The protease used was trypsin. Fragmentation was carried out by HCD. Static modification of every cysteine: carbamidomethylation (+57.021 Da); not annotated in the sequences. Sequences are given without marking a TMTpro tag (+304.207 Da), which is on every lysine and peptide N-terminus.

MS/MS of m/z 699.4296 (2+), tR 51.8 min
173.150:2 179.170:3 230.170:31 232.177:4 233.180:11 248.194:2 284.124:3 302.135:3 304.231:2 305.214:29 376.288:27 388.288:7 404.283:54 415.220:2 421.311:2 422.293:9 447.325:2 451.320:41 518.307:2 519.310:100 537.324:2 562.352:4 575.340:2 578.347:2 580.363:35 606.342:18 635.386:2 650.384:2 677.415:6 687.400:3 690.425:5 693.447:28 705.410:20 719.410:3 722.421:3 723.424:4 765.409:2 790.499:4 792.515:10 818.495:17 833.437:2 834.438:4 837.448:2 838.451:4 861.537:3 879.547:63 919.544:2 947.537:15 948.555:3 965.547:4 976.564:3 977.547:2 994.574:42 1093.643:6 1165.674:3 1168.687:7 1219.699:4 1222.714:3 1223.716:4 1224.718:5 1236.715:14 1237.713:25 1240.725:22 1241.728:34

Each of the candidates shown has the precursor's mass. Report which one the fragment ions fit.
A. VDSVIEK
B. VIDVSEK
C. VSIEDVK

Select A (VDSVIEK).

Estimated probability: 0.99
Identified fragments:
451.320 → y1 +K
580.363 → y2 +E
693.447 → y3 +I
792.515 → y4 +V
879.547 → y5 +S
994.574 → y6 +D
404.283 → b1 +V
519.310 → b2 +D
606.342 → b3 +S
705.410 → b4 +V
818.495 → b5 +I
947.537 → b6 +E
562.352 → y2-H2O
861.537 → y5-H2O
976.564 → y6-H2O
977.547 → y6-NH3
687.400 → b4-H2O
376.288 → a1
578.347 → a3
677.415 → a4
790.499 → a5
919.544 → a6
690.425 → precursor-H2O 2+
284.124 → int DSV-H2O
302.135 → int DSV
415.220 → int DSVI
305.214 → whole tag